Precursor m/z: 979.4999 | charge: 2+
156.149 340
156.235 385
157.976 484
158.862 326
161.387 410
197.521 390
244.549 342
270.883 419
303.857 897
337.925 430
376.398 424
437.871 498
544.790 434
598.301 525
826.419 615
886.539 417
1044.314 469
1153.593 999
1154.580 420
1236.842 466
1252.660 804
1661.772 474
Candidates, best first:
1. FFGPAWVEVVIDSAQHR - 0.90
Mass error: +0.3 ppm
Matched intensity: 27%
Order taken from the database: F1-W6, E8-V10, I11-D12, S13-R17
Labelled peaks:
1153.593 → y(10)
1252.660 → y(11)
826.419 → y(7)
598.301 → y(5)

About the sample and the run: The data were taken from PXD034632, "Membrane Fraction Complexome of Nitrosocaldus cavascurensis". Derived from Candidatus Nitrosocaldus cavascurensis. Experimental condition: material: cell membrane fraction; medium: freshwater medium with 1 mM ammonium chloride and 1 mM pyruvate; setting: bioreactor batch culture at 68 °C, pH 7.0; extract: n-dodecyl-beta-D-maltoside solubilized membrane proteins, blue-native PAGE gel bands. Digestion enzyme: trypsin. The experiment used Q Exactive HF as its mass spectrometer. The software merged each recognised isotope cluster into one peak at charge 1.